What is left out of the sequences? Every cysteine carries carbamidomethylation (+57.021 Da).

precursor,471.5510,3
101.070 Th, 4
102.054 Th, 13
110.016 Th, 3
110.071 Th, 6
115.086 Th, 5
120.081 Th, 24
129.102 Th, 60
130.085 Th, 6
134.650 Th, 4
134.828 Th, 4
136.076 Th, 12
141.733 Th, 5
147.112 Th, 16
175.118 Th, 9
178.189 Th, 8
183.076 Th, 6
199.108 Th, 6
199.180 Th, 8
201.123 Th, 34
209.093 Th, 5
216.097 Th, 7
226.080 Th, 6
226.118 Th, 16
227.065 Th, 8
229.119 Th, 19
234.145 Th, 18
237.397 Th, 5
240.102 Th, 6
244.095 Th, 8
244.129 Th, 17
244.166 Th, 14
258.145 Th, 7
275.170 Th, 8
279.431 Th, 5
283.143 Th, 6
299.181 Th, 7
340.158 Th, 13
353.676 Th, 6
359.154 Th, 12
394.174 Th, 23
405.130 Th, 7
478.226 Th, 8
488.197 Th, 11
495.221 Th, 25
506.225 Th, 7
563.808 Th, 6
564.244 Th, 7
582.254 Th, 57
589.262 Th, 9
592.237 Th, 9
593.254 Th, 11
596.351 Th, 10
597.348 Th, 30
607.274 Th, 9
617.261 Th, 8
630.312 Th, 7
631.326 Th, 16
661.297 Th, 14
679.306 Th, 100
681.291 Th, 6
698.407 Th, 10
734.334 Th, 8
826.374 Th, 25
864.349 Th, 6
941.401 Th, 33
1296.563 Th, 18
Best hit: VEDKDFPSTCSK
Estimated probability: 99%
Modifications: only the fixed ones
Chemical formula: C59H93N15O23S
Share of listed intensity explained: 60%
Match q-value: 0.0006
Identified fragments:
y6: 679.306
y1-H2O: 129.102
y5: 582.254
a2: 201.123
y8: 941.401
y4: 495.221
y7: 826.374
immonium F: 120.081
y3: 394.174
b2: 229.119
y2: 234.145
int. DK: 244.129
y1: 147.112
y6-H2O: 661.297
immonium E: 102.054
y6^2+: 340.158
b6-NH3^2+: 359.154
int. EDKD: 488.197
b6: 734.334
int. DKDF: 506.225
y5-H2O: 564.244
y1-NH3: 130.085

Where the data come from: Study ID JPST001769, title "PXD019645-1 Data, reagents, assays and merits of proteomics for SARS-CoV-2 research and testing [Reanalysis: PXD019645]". The peptides come from proteins digested with trypsin. Analysis was carried out on Orbitrap Fusion Lumos.